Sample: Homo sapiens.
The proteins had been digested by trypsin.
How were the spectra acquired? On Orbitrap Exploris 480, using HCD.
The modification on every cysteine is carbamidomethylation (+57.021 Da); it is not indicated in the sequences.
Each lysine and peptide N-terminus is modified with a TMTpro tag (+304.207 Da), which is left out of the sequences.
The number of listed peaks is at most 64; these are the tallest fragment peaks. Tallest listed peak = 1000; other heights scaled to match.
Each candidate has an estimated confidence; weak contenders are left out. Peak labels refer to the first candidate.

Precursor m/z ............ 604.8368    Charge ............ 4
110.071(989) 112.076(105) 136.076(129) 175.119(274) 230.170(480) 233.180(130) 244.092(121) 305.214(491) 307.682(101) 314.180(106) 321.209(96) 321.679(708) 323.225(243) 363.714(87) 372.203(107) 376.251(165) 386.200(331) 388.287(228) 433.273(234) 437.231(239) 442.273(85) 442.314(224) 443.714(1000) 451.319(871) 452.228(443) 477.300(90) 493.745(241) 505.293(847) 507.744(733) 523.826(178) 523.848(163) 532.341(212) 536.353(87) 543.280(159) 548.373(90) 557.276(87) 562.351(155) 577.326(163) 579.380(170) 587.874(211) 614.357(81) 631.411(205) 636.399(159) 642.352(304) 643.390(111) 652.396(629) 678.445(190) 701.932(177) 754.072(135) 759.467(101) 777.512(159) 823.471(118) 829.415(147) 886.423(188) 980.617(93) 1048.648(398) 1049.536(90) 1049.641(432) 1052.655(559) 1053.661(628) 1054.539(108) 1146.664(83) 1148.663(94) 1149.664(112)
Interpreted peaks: y1 +K at 451.319, y2^2 +K at 442.314, y3^2 +Y at 523.848, y4^2 +Q at 587.874, y5^2 +E at 652.396, y6^2 +V at 701.932, y8^2 +DQ at 823.471, b1 +A at 376.251, b2 +Q(deam) at 505.293, b3 +H at 642.352, b3^2 at 321.679, b4^2 +E at 386.200, b5 +D at 886.423, b5^2 at 443.714, b6^2 +Q at 507.744, b7^2 +V at 557.276, y5-H2O^2 at 643.390, a2 at 477.300, a3 at 614.357, int DQ at 244.092, immonium H at 110.071, immonium Y at 136.076, whole tag at 305.214
Proposed sequence: AQ(deam)HEDQVEQYKK, probability 99%
Calculated mass: 2415.3216 Da | Precursor mass error: -1.4 ppm | Share of listed intensity explained: 52% | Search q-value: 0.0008 | Neutral mass: 2415.318 Da | Order taken from the database: none